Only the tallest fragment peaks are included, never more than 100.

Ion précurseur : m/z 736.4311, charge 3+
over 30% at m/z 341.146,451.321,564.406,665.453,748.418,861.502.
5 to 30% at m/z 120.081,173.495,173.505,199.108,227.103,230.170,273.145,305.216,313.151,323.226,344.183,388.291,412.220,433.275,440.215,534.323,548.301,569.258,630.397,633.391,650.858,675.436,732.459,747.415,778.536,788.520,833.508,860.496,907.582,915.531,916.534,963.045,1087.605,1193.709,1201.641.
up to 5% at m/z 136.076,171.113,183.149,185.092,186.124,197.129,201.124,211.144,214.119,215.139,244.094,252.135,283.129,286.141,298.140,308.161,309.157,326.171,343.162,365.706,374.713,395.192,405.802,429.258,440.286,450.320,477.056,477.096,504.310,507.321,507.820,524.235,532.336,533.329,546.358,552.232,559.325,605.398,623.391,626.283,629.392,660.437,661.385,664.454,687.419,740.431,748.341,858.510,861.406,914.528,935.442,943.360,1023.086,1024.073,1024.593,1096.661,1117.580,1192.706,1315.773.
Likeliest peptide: [+304.2071]-QTVDIPENVEITLK[+304.2071], probability 99%
Chemical formula: C86[13C]14H169N19[15N]4O31 | Calculated monoisotopic mass: 2206.2706 Da | Precursor mass error: +0.4 ppm | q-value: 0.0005 | Observed mass: 2206.271 Da | Termini: one end was not made by the enzyme | Order taken from the database: P6-E7
Interpreted peaks: 183.149 int IP-CO; 186.124 int NV-CO; 197.129 int IT-H2O; 199.108 int PE-CO; 201.124 int TV; 211.144 int IP; 214.119 int NV; 215.139 int IT; 227.103 int PE; 244.094 int EN; 305.216 tag ion; 326.171 int DIP; 341.146 int PEN; 343.162 int ENV; 344.183 int EIT; 433.275 b1+; 440.215 int PENV; 451.321 y1+; 534.323 b2+; 564.406 y2+; 569.258 int PENVE; 605.398 a3+; 633.391 b3+; 665.453 y3+; 748.418 b4+; 778.536 y4+; 833.508 a5+; 861.502 b5+; 907.582 y5+; 1087.605 b7+; 1201.641 b8+

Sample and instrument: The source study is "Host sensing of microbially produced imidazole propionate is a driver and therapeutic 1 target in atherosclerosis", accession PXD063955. The sample comes from Mus musculus. The study tests whether the microbial metabolite imidazole propionate (ImP) drives atherosclerosis through the imidazoline-1 receptor in myeloid cells. Mouse bone marrow-derived macrophages and embryonic fibroblasts were treated in vitro with or without ImP (10 µM), with or without the receptor antagonist AGN192403, for 3 h, then analysed by proteomics and phosphoproteomics. The proteins were cleaved with trypsin. Acquisition details: instrument Orbitrap Fusion, fragmentation HCD.